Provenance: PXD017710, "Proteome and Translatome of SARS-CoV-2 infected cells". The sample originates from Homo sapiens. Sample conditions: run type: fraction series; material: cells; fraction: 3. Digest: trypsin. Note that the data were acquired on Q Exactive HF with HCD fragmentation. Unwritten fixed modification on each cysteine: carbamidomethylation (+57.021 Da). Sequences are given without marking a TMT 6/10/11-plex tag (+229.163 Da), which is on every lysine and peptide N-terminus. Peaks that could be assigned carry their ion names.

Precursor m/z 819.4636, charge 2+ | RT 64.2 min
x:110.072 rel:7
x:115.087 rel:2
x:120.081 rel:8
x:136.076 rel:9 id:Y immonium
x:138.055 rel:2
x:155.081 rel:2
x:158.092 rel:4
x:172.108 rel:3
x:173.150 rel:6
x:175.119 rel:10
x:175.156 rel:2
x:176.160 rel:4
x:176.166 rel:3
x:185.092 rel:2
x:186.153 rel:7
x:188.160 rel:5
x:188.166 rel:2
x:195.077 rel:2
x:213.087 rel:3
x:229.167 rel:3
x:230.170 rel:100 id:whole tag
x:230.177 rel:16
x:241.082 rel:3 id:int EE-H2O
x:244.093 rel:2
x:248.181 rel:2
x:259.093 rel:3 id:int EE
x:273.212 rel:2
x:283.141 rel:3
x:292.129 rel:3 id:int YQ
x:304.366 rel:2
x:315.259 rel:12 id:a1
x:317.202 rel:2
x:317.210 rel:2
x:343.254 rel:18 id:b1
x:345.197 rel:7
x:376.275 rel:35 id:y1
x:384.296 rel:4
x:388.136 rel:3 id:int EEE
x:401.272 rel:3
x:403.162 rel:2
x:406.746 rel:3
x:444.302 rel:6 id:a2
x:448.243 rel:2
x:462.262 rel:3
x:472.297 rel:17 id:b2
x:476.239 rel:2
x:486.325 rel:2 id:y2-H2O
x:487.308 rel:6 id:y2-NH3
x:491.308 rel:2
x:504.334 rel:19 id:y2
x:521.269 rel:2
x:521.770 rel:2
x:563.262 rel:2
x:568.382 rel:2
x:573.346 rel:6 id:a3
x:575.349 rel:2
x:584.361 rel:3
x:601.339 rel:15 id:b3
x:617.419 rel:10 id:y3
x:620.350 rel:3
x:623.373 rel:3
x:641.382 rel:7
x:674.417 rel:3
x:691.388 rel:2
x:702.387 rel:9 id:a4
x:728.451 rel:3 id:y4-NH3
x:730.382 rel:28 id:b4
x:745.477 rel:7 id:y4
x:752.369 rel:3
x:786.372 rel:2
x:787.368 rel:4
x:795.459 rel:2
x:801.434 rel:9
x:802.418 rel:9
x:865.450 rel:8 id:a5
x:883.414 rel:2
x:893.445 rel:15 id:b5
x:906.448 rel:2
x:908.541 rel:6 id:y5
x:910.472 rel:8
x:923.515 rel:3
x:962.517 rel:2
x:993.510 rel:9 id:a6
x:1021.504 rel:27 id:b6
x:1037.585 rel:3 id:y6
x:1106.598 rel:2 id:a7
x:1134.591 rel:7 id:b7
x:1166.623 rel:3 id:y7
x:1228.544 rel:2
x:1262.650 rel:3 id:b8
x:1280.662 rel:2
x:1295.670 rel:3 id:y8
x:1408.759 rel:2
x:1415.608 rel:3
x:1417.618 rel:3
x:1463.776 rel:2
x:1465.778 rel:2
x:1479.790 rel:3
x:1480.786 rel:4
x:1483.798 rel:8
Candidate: LEEEYQIQK (confidence 99%)
Chemical formula: C68[13C]8H122N14[15N]2O23; Error: +3.0 ppm; Intensity explained: 62%; Bond coverage: 8 of 8; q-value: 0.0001; Protein match: ATP synthase mitochondrial F1 complex assembly factor 2 (ATPAF2, Q8N5M1); Location: 239-247; Taxon: Homo sapiens; Stretches of unproven order: none